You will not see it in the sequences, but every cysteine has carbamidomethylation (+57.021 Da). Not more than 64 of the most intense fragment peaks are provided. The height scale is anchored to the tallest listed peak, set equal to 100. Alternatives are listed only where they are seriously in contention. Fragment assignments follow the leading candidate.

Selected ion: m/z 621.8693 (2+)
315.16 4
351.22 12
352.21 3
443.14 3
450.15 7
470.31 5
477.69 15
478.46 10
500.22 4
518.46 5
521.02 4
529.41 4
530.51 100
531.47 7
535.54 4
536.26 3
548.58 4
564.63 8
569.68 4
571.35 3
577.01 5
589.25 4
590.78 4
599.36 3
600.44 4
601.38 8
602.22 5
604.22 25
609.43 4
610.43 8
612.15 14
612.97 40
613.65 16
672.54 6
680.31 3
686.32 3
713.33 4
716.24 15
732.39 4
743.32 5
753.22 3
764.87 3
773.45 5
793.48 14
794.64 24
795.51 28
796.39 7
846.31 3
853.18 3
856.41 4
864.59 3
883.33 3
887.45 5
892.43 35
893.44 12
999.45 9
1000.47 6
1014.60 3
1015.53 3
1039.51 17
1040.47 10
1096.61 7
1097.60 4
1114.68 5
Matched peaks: {"y3 +FGK": 351.22, "y4 +V": 450.15, "y7 +PLL": 773.45, "b4": 470.31, "b6 +PL": 680.31, "b7 +L": 793.48, "b8 +V": 892.43, "b9 +F": 1039.51, "b10 +G": 1096.61, "parent-H2O^2": 612.97, "parent-NH3^2": 613.65, "y3 M+1": 352.21, "b8 M+1": 893.44, "b9 M+1": 1040.47, "b10 M+1": 1097.60}
Ranking: {"NAQRPLLVFGK": "99%"}
PTMs: none | Error: -0.3 ppm | Cleavages seen: 6 of 10 | Source protein: 2-hydroxyacyl-CoA lyase (KP509_25G075700, A0A8T2RUJ0) | Position in protein: 212-222 | Organism: Ceratopteris richardii | Observed mass: 1241.724 Da | Stretches of unproven order: N1-R4, P5-L6

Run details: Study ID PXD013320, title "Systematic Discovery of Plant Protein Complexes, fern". Source organism: Ceratopteris richardii. The sample: run type: fraction series; material: frond extract; extract: native extract, size exclusion chromatography. The enzyme used for digestion was trypsin. Spectra from Orbitrap Fusion. Fragment m/z values are accurate only to about 0.5.